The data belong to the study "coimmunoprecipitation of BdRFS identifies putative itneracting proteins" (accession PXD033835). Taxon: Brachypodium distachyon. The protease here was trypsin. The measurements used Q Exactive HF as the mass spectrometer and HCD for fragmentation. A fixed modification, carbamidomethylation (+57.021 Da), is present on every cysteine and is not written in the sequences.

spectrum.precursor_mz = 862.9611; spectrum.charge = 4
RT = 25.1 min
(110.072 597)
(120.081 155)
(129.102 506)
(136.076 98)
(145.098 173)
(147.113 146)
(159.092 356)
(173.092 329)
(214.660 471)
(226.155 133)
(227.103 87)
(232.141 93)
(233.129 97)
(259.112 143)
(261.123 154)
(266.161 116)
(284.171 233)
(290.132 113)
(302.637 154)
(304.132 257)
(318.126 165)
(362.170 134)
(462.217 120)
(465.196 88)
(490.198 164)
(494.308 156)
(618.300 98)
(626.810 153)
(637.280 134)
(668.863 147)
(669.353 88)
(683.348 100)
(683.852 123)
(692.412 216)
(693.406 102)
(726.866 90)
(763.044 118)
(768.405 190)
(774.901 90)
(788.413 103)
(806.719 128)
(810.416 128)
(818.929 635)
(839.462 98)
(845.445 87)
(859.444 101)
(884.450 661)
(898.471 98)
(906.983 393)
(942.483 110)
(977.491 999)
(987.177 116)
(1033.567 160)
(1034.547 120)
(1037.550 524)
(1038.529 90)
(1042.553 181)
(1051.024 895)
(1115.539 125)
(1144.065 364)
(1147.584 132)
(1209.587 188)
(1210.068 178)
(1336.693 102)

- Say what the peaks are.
  y(1) at 147.113; y(2) at 284.171; y(4) at 494.308; y(6) at 692.412; y(7) at 839.462; y(9) at 1033.567; y(16)(2+) at 906.983; y(17)(2+) at 942.483; y(19)(2+) at 1042.553; y(27)(3+) at 987.177; b(2) at 226.155; b(10) at 1115.539; b(11)(2+) at 626.810; b(12)(2+) at 683.348; b(13)(2+) at 726.866; b(15)(2+) at 818.929; b(21)(3+) at 768.405; y(1)-H2O at 129.102; y(2)-H2O at 266.161; y(16)-NH3(2+) at 898.471; b(11)-NH3(2+) at 618.300; b(14)-NH3(2+) at 774.901; b(15)-NH3(2+) at 810.416; internal PYT at 362.170; imm H at 110.072; imm F at 120.081; imm Y at 136.076; imm W at 159.092; b(12)(2+) M+1 at 683.852

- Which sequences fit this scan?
    KPYTPPSWASHLSLAPPHTFSLGHFPTPIHK (prob. 0.99)

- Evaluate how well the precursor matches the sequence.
  +7.9 ppm, based on a calculated m/z of 862.9543.

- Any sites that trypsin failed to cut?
  No site was missed.

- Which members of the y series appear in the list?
  y1, y2, y4, y6, y7, y9, y16, y17, y19 and y27.

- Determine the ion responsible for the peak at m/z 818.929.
  The peak at m/z 818.929 comes from b(15)(2+), that is, the first 15 residues (KPYTPPSWASHLSLA), charge 2+.